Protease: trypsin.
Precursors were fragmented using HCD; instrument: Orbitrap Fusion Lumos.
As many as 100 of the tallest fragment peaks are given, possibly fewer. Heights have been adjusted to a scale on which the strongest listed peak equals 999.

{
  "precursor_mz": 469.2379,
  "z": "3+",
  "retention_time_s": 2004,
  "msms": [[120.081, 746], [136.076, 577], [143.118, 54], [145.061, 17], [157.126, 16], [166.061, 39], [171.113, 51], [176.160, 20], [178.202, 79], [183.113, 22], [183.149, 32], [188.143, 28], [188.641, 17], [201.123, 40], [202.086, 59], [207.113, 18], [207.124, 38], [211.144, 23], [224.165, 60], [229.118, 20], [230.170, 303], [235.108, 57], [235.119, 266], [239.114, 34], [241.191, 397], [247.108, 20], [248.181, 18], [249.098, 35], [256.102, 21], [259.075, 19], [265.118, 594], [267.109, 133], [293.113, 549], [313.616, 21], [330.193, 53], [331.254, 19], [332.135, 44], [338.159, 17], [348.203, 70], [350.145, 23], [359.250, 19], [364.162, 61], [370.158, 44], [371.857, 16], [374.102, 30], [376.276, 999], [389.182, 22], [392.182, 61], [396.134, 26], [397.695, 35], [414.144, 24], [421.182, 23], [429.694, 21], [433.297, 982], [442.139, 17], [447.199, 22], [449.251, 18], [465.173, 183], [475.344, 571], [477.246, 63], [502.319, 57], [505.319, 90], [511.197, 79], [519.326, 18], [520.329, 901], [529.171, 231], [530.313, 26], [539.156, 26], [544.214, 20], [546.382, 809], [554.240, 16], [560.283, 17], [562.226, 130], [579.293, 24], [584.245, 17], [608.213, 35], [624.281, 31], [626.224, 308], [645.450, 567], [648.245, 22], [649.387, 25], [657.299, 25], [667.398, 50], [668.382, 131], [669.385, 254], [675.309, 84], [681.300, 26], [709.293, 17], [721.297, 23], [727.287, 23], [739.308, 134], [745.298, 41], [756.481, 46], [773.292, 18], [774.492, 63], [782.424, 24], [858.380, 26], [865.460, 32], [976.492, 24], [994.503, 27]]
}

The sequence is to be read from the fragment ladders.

The neutral mass is 1404.692 Da for the 3+ precursor at m/z 469.2379.

The y-ion series, read from the C-terminus, with a start of 19.018 (water plus a proton):
y1 376.276: +357.258 = K(+229.16)
y2 433.297: +57.021 = G
y3 520.329: +87.032 = S
y4 667.398: +147.069 = F
y5 782.424: +115.026 = D
End of the y ladder to MH+: 623.28 = an unread stretch

The b series goes from the N-terminus, and its starting value is a proton (1.007):
b2 211.144: +210.137 = a gap that fits L/I + P (order open)
b3 348.203: +137.059 = H
b4 477.246: +129.043 = E
b5 624.281: +147.035 = M(+15.99)
b6 739.308: +115.027 = D

That gives (210.137 Da)HEM[+15.9949]DFSGK[+229.1629]; these steps do not settle the rest.

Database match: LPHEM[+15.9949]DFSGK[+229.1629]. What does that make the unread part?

Gap 210.137 -> LP (210.137)
The whole peptide comes to 1404.691 Da, against 1404.692 measured.

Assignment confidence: 99%
Peak labels: 376.28 y1+, 433.30 y2+, 520.33 y3+, 120.08 immonium F, 626.22 int PHEM[+15.9949]D, 230.17 cleaved tag, 529.17 int HEM[+15.9949]D, 739.31 b6+, 675.31 b6-CH4SO+, 511.20 int PHEM[+15.9949], 348.20 b3+, 477.25 b4+, 364.16 int PHE, 502.32 y3-H2O+, 330.19 b3-H2O+, 667.40 y4+, 370.16 b6++, 183.15 a2+, 865.46 y6-CH4SO+, 624.28 b5+, 994.50 y7-CH4SO+, 396.13 int HEM[+15.9949]-H2O, 649.39 y4-H2O+, 782.42 y5+, 414.14 int HEM[+15.9949], 211.14 b2+, 721.30 b6-H2O+, 359.25 y1-NH3+, 773.29 int PHEM[+15.9949]DF, 449.25 a4+, 188.64 y1++, 560.28 b5-CH4SO+